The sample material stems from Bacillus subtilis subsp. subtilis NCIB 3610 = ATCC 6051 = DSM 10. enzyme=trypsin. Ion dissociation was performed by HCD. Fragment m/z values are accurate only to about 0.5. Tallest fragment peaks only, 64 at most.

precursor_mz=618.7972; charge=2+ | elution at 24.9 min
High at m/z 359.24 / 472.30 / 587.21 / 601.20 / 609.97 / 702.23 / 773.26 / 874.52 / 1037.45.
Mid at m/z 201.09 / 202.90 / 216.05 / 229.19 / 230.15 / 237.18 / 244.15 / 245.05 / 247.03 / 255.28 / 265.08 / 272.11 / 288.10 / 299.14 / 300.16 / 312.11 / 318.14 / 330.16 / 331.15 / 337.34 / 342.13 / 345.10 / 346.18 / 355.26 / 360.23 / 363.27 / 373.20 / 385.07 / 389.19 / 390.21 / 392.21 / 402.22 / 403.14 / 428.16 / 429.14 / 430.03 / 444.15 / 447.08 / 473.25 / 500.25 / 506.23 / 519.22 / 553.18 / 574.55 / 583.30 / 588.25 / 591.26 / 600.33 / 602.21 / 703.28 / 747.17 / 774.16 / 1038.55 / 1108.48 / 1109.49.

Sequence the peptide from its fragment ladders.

In neutral form, the 2+ precursor at m/z 618.7972 has a mass of 1235.580 Da.

y series, reading in from the C-terminus, initial value water plus a proton (19.018):
y2 272.11: +253.09 = possibly P + R (order not shown)
y3 359.24: +87.13 = S
y4 472.30: +113.06 = L/I
y5 587.21: +114.91 = D
y6 702.23: +115.02 = D
y7 773.26: +71.03 = A
y8 874.52: +101.26 = T
y9 1037.45: +162.93 = Y
y10 1108.48: +71.03 = A
Final y -> MH+: 128.11 = K/Q

Partial sequence: (K/Q)AYTADDLS[gap 253.09]. Each L may be isoleucine.

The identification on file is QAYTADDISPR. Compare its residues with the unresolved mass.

Gap 253.09 -> PR (253.154)
The peptide's calculated mass is 1235.578 Da.

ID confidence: 99%
Peak assignments: 272.11 [y_2] | 342.13 [y_3-NH3] | 345.10 [b_3-H2O] | 346.18 [b_3-NH3] | 359.24 [y_3] | 360.23 [y_3 iso1] | 363.27 [b_3] | 447.08 [b_4-NH3] | 472.30 [y_4] | 473.25 [y_4 iso1] | 519.22 [y_9(2+)] | 587.21 [y_5] | 588.25 [y_5 iso1] | 609.97 [p-H2O(2+)] | 702.23 [y_6] | 703.28 [y_6 iso1] | 747.17 [b_7-H2O] | 773.26 [y_7] | 774.16 [y_7 iso1] | 874.52 [y_8] | 1037.45 [y_9] | 1038.55 [y_9 iso1] | 1108.48 [y_10] | 1109.49 [y_10 iso1]